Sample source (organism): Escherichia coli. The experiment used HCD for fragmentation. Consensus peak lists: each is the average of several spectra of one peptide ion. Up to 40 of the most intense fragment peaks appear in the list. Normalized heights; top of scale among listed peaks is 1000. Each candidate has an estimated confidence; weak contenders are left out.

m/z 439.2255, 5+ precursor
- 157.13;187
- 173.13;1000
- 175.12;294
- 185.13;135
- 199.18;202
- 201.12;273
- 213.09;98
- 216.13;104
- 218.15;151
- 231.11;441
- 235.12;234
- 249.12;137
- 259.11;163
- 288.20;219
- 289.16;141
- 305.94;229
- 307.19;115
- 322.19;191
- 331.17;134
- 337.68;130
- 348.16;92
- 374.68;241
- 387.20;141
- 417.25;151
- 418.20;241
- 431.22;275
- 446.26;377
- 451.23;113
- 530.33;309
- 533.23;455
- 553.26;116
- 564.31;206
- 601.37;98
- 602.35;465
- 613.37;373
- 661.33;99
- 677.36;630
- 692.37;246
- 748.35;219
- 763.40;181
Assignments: 175.12: y1 | 235.12: b2 | 289.16: y3 | 331.17: y6++ | 374.68: y7++ | 418.20: y4 | 431.22: y8++ | 533.23: y5 | 661.33: y6 | 748.35: y7
Proposed sequence: PHTKFESEVYILSKDEGGR
Estimated confidence: 90%
Theoretical neutral mass: 2191.0909 Da
Intensity explained: 24%
Order taken from the database: P1-H2, T3-I11